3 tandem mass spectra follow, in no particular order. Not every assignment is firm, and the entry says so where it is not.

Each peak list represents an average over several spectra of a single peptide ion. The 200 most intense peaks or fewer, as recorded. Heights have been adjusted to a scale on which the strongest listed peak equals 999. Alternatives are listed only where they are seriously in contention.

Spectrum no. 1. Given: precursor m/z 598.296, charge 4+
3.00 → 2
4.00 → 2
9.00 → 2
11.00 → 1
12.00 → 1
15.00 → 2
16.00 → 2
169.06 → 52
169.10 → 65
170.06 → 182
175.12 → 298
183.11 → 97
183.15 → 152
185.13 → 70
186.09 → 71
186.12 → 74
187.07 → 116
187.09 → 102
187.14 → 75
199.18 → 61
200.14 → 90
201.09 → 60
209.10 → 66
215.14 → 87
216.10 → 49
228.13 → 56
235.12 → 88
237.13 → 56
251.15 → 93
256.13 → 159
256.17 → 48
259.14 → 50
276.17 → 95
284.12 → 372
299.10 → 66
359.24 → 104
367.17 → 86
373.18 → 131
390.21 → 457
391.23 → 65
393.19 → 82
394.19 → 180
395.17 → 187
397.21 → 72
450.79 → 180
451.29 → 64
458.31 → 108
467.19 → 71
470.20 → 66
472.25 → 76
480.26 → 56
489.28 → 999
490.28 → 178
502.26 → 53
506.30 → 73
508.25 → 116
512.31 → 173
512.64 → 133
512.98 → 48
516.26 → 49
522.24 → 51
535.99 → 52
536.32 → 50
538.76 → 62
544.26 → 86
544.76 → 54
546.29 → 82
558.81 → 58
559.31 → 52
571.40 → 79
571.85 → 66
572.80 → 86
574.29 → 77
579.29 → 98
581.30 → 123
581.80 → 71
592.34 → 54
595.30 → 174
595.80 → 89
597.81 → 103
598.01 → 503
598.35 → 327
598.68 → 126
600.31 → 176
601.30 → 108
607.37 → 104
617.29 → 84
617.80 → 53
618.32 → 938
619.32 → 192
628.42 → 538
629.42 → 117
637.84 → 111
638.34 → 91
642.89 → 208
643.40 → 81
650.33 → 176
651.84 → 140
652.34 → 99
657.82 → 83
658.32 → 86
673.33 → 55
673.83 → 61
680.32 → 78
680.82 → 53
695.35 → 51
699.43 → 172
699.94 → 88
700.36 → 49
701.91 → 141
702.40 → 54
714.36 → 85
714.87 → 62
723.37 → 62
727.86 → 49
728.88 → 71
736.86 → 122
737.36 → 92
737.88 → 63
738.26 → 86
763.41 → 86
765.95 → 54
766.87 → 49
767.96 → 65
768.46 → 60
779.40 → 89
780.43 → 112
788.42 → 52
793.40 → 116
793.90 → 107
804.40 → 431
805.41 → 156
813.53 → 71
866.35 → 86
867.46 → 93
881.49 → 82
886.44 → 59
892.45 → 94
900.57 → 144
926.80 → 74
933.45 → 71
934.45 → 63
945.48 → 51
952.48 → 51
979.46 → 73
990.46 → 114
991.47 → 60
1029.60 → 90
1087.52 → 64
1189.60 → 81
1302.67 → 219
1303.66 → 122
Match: ASPHDDDKPILLPGEWEVN(deam)TR - 0.99
Taxon: Escherichia coli; Order not fixed by the main ion series: A1-P3, E17-N19
Assigned peaks: 175.12 [y1]; 276.17 [y2]; 601.30 [y10++]; 657.82 [y11++]; 714.36 [y12++]; 256.13 [b3]; 393.19 [b4]; 738.26 [b7]; 866.35 [b8]; 538.76 [b10++]; 1189.60 [b11]; 595.30 [b11++]; 397.21 [b11+++]; 1302.67 [b12]; 651.84 [b12++]; 700.36 [b13++]; 728.88 [b14++]; 793.40 [b15++]; 886.44 [b16++]; 259.14 [y2-NH3]; 373.18 [y3-H2O]; 472.25 [y4-H2O]; 394.19 [y6-H2O++]; 933.45 [y16-NH3++]; 990.46 [y17-H2O++]; 228.13 [a3]; 284.12 [internal PGE]; 470.20 [internal PGEW]; 595.80 [b11++ M+1]; 652.34 [b12++ M+1]; 658.32 [y11++ M+1]; 714.87 [y12++ M+1]; 793.90 [b15++ M+1]; 1303.66 [b12 M+1]

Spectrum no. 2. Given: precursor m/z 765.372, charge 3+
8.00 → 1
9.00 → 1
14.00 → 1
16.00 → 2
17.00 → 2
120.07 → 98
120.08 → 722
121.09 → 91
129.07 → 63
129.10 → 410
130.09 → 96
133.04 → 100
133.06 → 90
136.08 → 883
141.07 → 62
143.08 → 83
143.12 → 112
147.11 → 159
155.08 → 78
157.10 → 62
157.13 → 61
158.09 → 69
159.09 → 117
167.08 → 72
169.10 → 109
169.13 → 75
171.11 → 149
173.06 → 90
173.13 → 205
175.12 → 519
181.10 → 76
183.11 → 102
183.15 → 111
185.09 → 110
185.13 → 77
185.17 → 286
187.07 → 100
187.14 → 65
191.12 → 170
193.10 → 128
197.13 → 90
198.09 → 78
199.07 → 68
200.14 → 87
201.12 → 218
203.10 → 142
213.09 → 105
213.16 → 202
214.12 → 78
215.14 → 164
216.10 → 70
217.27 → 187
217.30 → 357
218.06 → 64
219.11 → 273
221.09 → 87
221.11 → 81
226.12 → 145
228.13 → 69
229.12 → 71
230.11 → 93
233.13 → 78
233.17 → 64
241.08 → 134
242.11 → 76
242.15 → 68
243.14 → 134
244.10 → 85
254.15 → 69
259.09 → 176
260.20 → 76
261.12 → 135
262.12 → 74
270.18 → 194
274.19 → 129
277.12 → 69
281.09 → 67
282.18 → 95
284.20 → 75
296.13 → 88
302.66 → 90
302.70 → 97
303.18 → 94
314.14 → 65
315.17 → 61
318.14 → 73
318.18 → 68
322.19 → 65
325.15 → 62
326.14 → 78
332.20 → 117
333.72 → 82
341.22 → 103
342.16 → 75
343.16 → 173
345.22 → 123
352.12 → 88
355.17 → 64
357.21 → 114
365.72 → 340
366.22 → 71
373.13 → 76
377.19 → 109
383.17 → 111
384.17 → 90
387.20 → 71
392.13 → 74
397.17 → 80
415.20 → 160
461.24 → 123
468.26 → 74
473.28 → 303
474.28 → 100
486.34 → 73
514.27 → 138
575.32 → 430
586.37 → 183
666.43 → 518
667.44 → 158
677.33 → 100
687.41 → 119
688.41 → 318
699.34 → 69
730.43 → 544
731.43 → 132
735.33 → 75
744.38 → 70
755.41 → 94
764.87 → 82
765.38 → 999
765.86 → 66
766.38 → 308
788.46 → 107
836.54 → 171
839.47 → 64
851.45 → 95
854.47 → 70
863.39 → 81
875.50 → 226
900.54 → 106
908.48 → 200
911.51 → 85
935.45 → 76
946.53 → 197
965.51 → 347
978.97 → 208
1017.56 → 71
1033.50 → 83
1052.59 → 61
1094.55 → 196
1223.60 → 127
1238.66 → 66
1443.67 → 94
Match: ASTTMDVQSAADDTGLPM(ox)LVVR - 0.60; alternatively another sequence or form - 0.40
Assigned peaks: 175.12 [y1]; 274.19 [y2]; 486.34 [y4]; 730.43 [y6]; 365.72 [y6++]; 900.54 [y8]; 158.09 [y1-NH3]; 666.43 [y6-CH4SO]; 333.72 [y6-CH4SO++]; 836.54 [y8-CH4SO]; 141.07 [b2-H2O]; 242.11 [b3-H2O]; 343.16 [b4-H2O]; 765.38 [precursor+++]; 366.22 [y6++ M+1]; 667.44 [y6-CH4SO M+1]; 731.43 [y6 M+1]

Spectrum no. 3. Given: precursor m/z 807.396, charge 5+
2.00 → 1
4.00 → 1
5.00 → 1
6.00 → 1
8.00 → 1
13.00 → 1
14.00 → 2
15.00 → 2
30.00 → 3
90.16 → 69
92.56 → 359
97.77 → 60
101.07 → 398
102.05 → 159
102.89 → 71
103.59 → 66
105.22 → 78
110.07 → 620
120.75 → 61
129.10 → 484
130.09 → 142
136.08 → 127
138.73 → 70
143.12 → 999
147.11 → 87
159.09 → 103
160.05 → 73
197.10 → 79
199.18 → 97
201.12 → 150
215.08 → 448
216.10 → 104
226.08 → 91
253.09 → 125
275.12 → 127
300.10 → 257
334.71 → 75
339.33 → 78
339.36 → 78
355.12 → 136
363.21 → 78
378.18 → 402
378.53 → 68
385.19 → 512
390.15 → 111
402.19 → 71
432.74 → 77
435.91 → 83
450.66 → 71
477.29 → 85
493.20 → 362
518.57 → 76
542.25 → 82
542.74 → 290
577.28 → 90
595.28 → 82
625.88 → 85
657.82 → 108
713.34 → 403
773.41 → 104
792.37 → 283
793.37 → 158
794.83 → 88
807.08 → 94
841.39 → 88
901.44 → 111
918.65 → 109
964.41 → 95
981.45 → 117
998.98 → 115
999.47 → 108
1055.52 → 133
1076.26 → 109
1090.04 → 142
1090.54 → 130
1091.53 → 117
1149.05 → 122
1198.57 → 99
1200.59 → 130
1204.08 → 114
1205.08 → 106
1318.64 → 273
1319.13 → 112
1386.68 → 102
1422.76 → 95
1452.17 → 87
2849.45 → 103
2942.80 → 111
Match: C(pyrocam)VGIQNEQLVHHDIIDAIENMKRPFKGDWLDC(cam)AK - 0.90
Taxon: Escherichia coli; Order not fixed by the main ion series: C1-G3, I4-H11, H12-I14, I15-D16, A17-K26, G27-D28, W29-L30, C32-A33
Assigned peaks: 147.11 [y1]; 378.18 [y3]; 493.20 [y4]; 792.37 [y6]; 964.41 [y8]; 1090.04 [y18++]; 1204.08 [y20++]; 1386.68 [y23++]; 300.10 [b3]; 129.10 [y1-H2O]; 130.09 [y1-NH3]; 201.12 [y2-NH3]; 215.08 [a2]; 390.15 [internal HHD]; 101.07 [imm Q]; 102.05 [imm E]; 110.07 [imm H]; 159.09 [imm W]; 793.37 [y6 M+1]; 1090.54 [y18++ M+1]

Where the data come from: The sample comes from Escherichia coli. Fragmentation by HCD.